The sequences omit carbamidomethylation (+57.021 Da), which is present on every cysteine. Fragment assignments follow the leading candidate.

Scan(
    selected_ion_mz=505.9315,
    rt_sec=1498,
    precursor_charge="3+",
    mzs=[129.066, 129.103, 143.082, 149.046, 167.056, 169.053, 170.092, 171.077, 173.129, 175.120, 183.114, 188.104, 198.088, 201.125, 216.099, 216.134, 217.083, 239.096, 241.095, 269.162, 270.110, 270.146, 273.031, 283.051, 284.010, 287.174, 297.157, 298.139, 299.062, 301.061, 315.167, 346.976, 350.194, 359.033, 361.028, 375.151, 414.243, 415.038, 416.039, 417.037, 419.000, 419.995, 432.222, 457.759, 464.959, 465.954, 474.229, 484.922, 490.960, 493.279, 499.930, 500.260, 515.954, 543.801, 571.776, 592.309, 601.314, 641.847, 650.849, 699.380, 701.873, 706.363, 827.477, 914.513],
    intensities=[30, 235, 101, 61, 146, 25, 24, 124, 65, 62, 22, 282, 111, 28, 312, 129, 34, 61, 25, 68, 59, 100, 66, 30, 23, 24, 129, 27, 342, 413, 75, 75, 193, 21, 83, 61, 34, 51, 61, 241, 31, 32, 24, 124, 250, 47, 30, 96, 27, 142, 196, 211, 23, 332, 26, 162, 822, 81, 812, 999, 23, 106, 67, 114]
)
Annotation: 175.12 [y1 +R] | 432.22 [y3 +QE] | 699.38 [y6 +PGL] | 350.19 [y6(2+)] | 827.48 [y7 +K] | 414.24 [y7(2+)] | 914.51 [y8 +S] | 457.76 [y8(2+)] | 493.28 [y9(2+) +A] | 543.80 [y10(2+) +T] | 601.31 [y11(2+) +D] | 650.85 [y12(2+) +V] | 216.10 [b2 +NT] | 315.17 [b3 +V] | 592.31 [y11-H2O(2+)] | 641.85 [y12-H2O(2+)] | 198.09 [b2-H2O] | 297.16 [b3-H2O] | 298.14 [b3-NH3] | 188.10 [a2] | 287.17 [a3] | 499.93 [p-H2O(3+)] | 500.26 [p-NH3(3+)] | 173.13 [internal TV-CO] | 183.11 [internal TV-H2O] | 201.13 [internal TV] | 216.13 [internal SK] | 217.08 [internal DT] | 375.15 [internal DTAS]
Candidates, best first:
  NTVDTASKPGLQER (0.99)
Chemical formula: C62H106N20O24 | Precursor error: +2.5 ppm | Backbone bonds with an ion: 9 of 13 | From protein: Tubby-related protein 3 (TULP3, O75386) | Location: 114-127 | Species: Homo sapiens | Measured neutral mass: 1514.773 Da

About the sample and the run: The biological material was derived from Homo sapiens. These are HCD spectra.